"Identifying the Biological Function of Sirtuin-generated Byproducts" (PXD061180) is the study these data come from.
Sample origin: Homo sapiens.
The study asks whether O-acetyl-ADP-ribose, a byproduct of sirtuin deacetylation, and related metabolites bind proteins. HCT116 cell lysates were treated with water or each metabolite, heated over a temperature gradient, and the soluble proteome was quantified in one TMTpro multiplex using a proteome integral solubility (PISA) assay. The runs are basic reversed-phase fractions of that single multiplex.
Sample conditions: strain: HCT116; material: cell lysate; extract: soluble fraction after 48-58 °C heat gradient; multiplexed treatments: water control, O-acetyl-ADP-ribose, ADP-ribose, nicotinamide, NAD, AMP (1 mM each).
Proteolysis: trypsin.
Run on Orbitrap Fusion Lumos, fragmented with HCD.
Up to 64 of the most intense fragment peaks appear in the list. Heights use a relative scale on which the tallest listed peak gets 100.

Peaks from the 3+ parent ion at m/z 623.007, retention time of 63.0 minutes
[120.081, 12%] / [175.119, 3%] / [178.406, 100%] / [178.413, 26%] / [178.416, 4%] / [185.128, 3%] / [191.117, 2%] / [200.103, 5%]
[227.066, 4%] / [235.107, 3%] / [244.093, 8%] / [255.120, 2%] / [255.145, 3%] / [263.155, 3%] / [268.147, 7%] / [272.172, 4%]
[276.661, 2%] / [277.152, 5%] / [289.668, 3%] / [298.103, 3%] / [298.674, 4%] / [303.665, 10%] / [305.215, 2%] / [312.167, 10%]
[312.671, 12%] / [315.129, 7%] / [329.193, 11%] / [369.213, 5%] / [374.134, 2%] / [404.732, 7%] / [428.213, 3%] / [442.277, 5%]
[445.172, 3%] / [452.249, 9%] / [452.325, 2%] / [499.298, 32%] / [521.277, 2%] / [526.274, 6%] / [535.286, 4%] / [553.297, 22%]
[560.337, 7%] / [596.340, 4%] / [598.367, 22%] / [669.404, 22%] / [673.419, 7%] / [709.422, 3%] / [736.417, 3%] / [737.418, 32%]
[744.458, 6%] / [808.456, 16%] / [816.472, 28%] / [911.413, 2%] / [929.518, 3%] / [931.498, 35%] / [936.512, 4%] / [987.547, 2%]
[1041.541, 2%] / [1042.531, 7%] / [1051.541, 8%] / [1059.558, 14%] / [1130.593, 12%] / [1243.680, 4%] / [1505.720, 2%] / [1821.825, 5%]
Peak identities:
175.119: y1
272.172: y2
329.193: y3
442.277: y4
499.298: y5
598.367: y6
669.404: y7
816.472: y8
931.498: y9
1059.558: y10
1130.593: y11
1243.680: y12
452.249: b1
553.297: b2
737.418: b4
808.456: b5
936.512: b6
1051.541: b7
255.145: y2-NH3
312.167: y3-NH3
1041.541: y10-H2O
1042.531: y10-NH3
521.277: y10-H2O(2+)
535.286: b2-H2O
560.337: b3-CH4SO
673.419: b4-CH4SO
744.458: b5-CH4SO
987.547: b7-CH4SO
596.340: a3
709.422: a4
185.128: internal AL
200.103: internal AQ
244.093: internal QD
315.129: internal AQD
428.213: internal LAQD
120.081: Imm-F
305.215: intact tag
Candidate peptides:
1) [TMTpro]-M[Oxidation]TALAQDFAVGLGPR [99%]
Mods: a TMTpro tag on the N-terminus and oxidation on M1; Molecular formula: C76[13C]7H136N20[15N]2O24S; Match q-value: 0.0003; Protein: Carnitine O-palmitoyltransferase 1, liver isoform (CPT1A, P50416); Protein positions: 202-216; Species: Homo sapiens